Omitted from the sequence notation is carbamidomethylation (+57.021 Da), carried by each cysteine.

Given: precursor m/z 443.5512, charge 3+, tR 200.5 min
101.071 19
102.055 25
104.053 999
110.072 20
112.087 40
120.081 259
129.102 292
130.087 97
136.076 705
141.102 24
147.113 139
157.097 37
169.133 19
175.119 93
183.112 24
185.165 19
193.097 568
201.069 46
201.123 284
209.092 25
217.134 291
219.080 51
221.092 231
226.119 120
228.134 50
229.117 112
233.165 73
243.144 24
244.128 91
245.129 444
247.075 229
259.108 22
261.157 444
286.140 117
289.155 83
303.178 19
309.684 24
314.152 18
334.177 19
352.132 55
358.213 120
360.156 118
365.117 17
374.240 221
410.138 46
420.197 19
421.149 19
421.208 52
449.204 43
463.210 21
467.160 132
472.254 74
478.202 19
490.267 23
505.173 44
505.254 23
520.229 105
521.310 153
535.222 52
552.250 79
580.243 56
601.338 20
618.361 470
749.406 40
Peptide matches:
1. GYMDLMPFINK (secure)
Calculated mass: 1327.6305 Da | Precursor mass error: +1.0 ppm | Intensity explained: 84% | Backbone bonds with an ion: 9 of 10 | Protein match: Thioredoxin-like protein 1 (TXNL1, O43396) | Taxon: Homo sapiens | Neutral mass: 1327.632 Da | Order taken from the database: G1-Y2
Labelled peaks:
| m/z | ion |
|---|---|
| 104.05 | imm(M) |
| 136.08 | imm(Y) |
| 193.10 | a2 |
| 618.36 | y5 |
| 245.13 | int(PF) |
| 261.16 | y2 |
| 129.10 | y1-H2O |
| 217.13 | int(PF-CO) |
| 201.12 | int(DL-CO) |
| 120.08 | imm(F) |
| 221.09 | b2 |
| 247.08 | int(MD) |
| 374.24 | y3 |
| 521.31 | y4 |
| 147.11 | y1 |
| 467.16 | b4 |
| 358.21 | int(PFI) |
| 360.16 | int(MDL) |
| 229.12 | int(DL) |
| 130.09 | y1-NH3 |
| 244.13 | y2-NH3 |
| 552.25 | a5 |
| 472.25 | int(PFIN) |
| 580.24 | b5 |
| 352.13 | b3 |
| 219.08 | int(MD-CO) |
| 228.13 | int(IN) |
| 410.14 | int(YMD) |
| 749.41 | y6 |
| 243.14 | y2-H2O |
| 309.68 | y5++ |
| 601.34 | y5-NH3 |

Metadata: The biological material was derived from Homo sapiens. Conditions of this sample: material: cell line; strain: JHOS4. Protein digestion was performed with trypsin. Note that fragmentation was by HCD.